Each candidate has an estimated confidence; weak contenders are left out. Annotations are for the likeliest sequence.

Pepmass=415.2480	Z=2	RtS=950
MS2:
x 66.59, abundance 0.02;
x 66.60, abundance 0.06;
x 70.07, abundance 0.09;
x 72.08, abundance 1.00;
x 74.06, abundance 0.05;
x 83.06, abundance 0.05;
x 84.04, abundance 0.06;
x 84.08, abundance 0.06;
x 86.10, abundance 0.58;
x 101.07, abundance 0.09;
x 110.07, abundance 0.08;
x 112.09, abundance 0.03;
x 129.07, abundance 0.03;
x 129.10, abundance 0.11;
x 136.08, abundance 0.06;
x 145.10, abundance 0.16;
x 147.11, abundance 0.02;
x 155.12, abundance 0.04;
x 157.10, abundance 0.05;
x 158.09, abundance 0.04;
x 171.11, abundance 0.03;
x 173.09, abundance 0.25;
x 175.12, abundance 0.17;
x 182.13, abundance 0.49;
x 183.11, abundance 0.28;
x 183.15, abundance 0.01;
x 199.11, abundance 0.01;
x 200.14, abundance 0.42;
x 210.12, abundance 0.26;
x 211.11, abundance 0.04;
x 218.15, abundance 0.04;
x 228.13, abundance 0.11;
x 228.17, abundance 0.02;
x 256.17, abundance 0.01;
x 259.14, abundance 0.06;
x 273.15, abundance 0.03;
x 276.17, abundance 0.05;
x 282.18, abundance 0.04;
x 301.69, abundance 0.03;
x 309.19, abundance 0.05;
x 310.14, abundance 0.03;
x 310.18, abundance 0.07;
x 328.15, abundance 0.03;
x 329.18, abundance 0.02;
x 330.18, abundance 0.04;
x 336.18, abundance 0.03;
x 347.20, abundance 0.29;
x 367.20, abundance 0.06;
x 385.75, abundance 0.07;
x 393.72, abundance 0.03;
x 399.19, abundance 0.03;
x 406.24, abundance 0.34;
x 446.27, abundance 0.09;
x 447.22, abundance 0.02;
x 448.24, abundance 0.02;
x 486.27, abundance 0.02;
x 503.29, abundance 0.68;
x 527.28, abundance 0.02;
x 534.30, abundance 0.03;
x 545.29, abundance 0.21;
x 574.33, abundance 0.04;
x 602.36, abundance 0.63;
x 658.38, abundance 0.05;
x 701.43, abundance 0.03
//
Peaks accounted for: {"175.12": "y1 +R", "276.17": "y2 +T", "347.20": "y3 +A", "446.27": "y4 +V", "503.29": "y5 +G", "602.36": "y6 +V", "301.69": "y6++", "701.43": "y7 +V", "228.13": "b2 +QV", "158.09": "y1-NH3", "259.14": "y2-NH3", "330.18": "y3-NH3", "486.27": "y5-NH3", "210.12": "b2-H2O", "211.11": "b2-NH3", "309.19": "b3-H2O", "310.18": "b3-NH3", "367.20": "b4-NH3", "101.07": "a1", "200.14": "a2", "406.24": "precursor-H2O++", "129.10": "internal VG-CO", "145.10": "internal AT-CO", "157.10": "internal VG", "171.11": "internal VA", "173.09": "internal AT", "256.17": "internal VVG", "329.18": "internal GVAT", "72.08": "imm V", "74.06": "imm T", "84.04": "imm Q-NH3", "112.09": "imm R-NH3"}
Best hit: QVVGVATR 0.99
Calculated mass: 828.4818 Da; Share of listed intensity explained: 67%; Protein match: 6-phosphogluconate dehydrogenase, decarboxylating (gnd, Q1DDR1); Organism: Myxococcus xanthus; Observed mass: 828.481 Da; Residues whose order the peaks leave open: none

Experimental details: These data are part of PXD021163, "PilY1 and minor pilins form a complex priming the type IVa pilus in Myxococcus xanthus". Sample source (organism): Myxococcus xanthus DK 1622. Sample details: strain: DK1622 derivative. Protease: trypsin. The mass spectrometer was Q Exactive.